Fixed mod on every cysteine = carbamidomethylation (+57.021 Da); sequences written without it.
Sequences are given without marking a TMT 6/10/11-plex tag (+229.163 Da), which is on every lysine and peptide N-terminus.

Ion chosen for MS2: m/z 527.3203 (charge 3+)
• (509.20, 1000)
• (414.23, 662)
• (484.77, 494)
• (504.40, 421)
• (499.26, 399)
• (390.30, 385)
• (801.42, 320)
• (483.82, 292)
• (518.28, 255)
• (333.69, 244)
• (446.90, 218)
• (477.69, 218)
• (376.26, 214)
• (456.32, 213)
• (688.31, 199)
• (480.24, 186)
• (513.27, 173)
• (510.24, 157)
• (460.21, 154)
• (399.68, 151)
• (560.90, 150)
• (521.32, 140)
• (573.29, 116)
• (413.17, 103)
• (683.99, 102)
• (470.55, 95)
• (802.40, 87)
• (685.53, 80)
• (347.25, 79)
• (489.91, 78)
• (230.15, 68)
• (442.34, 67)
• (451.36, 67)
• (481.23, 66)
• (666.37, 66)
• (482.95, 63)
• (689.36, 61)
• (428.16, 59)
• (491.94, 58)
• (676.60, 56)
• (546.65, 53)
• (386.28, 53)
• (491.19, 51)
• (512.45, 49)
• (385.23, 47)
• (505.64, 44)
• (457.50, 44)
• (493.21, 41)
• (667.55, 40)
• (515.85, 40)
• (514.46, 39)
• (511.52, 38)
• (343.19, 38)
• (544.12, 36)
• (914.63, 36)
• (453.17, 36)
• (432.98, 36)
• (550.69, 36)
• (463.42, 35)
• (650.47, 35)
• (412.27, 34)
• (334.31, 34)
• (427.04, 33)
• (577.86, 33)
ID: IHWLLDLITAR
Reliability: 99%
Backbone bonds with an ion: 8 of 10 | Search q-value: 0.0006 | Neutral mass: 1578.939 Da
Explained peaks:
504.40  b6(2+)
390.30  b4(2+)
801.42  y7
333.69  b3(2+)
446.90  b5(2+)
688.31  y6
480.24  b2
460.21  y4
560.90  b7(2+)
521.32  prec-18(3+)
573.29  y5
413.17  y10(3+)
802.40  y7 isotope
347.25  y3
481.23  b2 isotope
666.37  b3
689.36  y6 isotope
343.19  b1
914.63  y8

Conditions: Origin (species): Rattus norvegicus. Rats were fed a choline-deficient L-amino acid-defined (CDAA) diet with cholesterol to induce NASH or a choline-supplemented (CSAA) control diet, and liver and plasma were profiled by TMT proteomics at 12 weeks to find fibrosis-predictive plasma biomarkers. Healthy and diseased animals were distributed equally across TMT plexes, and the results were integrated with liver RNA-Seq and histology. Experimental condition: strain: Han Wistar (RjHan:WI); time: 12 weeks on diet; diet: CDAA and CSAA animals mixed in one TMT plex. The peptides come from proteins digested with trypsin. Mass spectrometer: Orbitrap Fusion Lumos. Fragmentation method: CID. Fragments were measured at unit resolution, so match them within 0.5 m/z.